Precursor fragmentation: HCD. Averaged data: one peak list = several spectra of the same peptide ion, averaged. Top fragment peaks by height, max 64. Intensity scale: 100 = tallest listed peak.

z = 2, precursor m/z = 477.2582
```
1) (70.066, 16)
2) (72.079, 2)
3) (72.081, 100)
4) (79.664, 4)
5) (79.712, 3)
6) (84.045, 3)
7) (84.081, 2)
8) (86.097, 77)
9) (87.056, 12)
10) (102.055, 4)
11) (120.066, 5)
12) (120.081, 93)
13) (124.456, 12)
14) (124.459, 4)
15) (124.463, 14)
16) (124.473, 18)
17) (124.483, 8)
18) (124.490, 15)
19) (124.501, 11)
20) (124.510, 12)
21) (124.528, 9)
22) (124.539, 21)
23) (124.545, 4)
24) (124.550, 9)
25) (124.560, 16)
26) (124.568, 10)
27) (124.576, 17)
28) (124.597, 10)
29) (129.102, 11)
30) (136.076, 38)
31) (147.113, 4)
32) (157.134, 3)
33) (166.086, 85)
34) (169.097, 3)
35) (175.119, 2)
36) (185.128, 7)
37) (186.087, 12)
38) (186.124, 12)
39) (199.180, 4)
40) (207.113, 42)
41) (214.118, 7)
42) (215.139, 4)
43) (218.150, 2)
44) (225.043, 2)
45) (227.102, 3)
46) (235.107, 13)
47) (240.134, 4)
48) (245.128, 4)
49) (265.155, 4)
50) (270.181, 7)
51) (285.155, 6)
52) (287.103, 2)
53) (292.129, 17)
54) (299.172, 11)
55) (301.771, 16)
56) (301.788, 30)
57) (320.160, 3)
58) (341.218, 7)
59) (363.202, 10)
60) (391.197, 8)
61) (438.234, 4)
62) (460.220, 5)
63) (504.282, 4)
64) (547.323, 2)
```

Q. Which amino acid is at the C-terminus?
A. Phenylalanine, written F.

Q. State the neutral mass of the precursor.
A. 952.502 Da, calculated as (m/z − 1.00728) × 2.

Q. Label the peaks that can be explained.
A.
- y1, 166.09
- y2, 265.16
- b2, 235.11
- b3, 292.13
- b4, 391.20
- b5, 504.28
- a2, 207.11
- a4, 363.20
- internal LA-CO, 157.13
- internal LA, 185.13
- internal AN, 186.09
- internal NV-CO, 186.12
- internal NV, 214.12
- internal GVL, 270.18
- internal ANV, 285.16
- internal LAN, 299.17
- internal YGV, 320.16
- internal GVLA, 341.22
- immonium V, 72.08
- immonium L/I, 86.10
- immonium N, 87.06
- immonium F, 120.08
- immonium Y, 136.08

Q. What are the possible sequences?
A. AYGVLANVF (prob. 99%)